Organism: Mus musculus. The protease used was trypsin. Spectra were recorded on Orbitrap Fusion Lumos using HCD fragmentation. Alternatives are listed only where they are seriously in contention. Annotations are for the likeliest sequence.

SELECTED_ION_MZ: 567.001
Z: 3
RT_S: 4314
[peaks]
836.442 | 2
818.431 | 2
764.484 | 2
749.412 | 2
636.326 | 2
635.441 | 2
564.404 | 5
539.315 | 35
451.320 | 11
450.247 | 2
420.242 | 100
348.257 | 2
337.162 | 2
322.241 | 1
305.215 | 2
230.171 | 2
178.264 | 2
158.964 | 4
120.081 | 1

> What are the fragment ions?
451.320 y(1) | 564.404 y(2) | 635.441 y(3) | 764.484 y(4) | 337.162 b(3) | 450.247 b(4) | 636.326 b(5) | 749.412 b(6) | 836.442 b(7) | 818.431 b(7)-H2O | 305.215 whole tag

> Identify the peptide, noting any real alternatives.
1) AHQLWLSVEALK[TMTpro] [99%]

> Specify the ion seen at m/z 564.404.
The ion observed at m/z 564.404 is y(2). It represents the last 2 residues (LK), charge 1+.

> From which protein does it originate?
MICOS complex subunit Mic60 (Immt, Q8CAQ8), residues 565 to 576.

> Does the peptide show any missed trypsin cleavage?
No.